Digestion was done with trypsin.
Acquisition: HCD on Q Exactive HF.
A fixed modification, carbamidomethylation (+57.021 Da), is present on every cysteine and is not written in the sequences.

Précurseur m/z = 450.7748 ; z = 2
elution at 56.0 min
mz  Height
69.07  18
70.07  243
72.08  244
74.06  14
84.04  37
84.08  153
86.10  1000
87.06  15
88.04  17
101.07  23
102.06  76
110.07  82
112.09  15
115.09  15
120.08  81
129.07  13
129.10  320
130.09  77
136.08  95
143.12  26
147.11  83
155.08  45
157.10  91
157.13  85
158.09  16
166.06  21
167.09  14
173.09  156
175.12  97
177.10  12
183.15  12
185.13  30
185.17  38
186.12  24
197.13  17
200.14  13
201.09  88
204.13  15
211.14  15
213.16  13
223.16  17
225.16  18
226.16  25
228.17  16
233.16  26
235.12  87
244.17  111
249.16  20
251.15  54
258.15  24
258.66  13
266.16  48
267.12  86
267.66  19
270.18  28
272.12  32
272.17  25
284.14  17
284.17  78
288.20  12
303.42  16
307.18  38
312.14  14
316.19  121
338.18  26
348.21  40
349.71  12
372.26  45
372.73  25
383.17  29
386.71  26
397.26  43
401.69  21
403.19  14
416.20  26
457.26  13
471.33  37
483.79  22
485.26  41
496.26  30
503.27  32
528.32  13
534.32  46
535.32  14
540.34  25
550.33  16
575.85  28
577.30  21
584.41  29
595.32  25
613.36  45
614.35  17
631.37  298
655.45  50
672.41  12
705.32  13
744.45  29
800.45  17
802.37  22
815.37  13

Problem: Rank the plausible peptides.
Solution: GVIPHIHK
ID confidence: 0.99

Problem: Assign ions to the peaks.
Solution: 147.11 (y1 +K), 284.17 (y2 +H), 397.26 (y3 +I), 534.32 (y4 +H), 267.66 (y4++), 631.37 (y5 +P), 316.19 (y5++), 744.45 (y6 +I), 372.73 (y6++), 157.10 (b2 +GV), 270.18 (b3 +I), 130.09 (y1-NH3), 266.16 (y2-H2O), 129.10 (a2), 183.15 (int(IP-CO)), 185.17 (int(VI-CO)), 211.14 (int(IP)), 213.16 (int(VI)), 223.16 (int(HI-CO)), 235.12 (int(PH)), 251.15 (int(HI)), 485.26 (int(PHIH)), 70.07 (immonium P), 72.08 (immonium V), 84.08 (immonium K-NH3), 86.10 (immonium L/I), 110.07 (immonium H)

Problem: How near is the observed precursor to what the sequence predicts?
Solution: m/z (calc) = 450.7743; error = +1.0 ppm.

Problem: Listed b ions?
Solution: b2 and b3.

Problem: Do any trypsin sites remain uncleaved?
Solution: Missed cleavages: none.

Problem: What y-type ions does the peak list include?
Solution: y1, y2, y3, y4, y5 and y6.